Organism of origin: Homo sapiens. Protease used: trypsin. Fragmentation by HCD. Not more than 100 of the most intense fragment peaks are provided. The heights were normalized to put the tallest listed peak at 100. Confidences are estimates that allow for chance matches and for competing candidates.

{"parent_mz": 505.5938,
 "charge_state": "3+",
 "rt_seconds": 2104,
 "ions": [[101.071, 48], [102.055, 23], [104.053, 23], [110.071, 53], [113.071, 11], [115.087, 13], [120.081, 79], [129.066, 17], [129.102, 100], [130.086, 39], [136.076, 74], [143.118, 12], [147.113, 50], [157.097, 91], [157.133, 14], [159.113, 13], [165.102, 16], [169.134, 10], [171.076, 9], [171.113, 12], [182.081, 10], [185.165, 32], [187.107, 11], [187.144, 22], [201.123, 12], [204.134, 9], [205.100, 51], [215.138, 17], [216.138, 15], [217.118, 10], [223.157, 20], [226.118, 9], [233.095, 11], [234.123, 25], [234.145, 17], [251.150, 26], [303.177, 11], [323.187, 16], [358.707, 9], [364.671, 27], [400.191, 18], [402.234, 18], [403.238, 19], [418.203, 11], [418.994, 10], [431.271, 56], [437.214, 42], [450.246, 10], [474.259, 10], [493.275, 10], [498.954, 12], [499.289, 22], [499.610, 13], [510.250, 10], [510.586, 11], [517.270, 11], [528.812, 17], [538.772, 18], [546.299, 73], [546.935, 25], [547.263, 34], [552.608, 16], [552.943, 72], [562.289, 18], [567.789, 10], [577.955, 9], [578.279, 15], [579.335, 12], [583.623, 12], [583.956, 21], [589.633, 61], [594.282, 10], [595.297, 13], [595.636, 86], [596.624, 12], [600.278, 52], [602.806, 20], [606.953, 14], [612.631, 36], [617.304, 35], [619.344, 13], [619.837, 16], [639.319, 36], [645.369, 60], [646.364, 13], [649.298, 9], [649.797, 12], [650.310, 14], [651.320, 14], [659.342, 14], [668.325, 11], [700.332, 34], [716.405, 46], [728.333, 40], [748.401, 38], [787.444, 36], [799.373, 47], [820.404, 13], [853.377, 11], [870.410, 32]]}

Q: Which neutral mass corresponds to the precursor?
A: 1513.760 Da, the result of (m/z minus 1.00728) times 3.

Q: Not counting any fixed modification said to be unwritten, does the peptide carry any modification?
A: No, none.

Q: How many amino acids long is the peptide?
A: Peptide length = 14 residues.

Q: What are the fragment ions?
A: {"147.113": "y1 +K", "431.271": "y4 +GAR", "216.138": "y4^2", "546.299": "y5 +D", "645.369": "y6 +V", "323.187": "y6^2", "716.405": "y7 +A", "358.707": "y7^2", "787.444": "y8 +A", "251.150": "b2 +HL", "437.214": "b4 +GE", "600.278": "b5 +Y", "728.333": "b6 +Q", "364.671": "b6^2", "799.373": "b7 +A", "400.191": "b7^2", "870.410": "b8 +A", "129.102": "y1-H2O", "130.086": "y1-NH3", "595.297": "y11-H2O^2", "853.377": "b8-NH3", "223.157": "a2", "101.071": "imm(Q)", "102.055": "imm(E)", "110.071": "imm(H)", "136.076": "imm(Y)"}

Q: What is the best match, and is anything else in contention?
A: HLGEYQAAVDGARK
Probability: 0.99

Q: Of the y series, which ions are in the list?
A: y1, y4, y5, y6, y7 and y8.

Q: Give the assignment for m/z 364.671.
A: m/z 364.671 is assigned as b6^2, that is, the first 6 residues (HLGEYQ), charge 2+.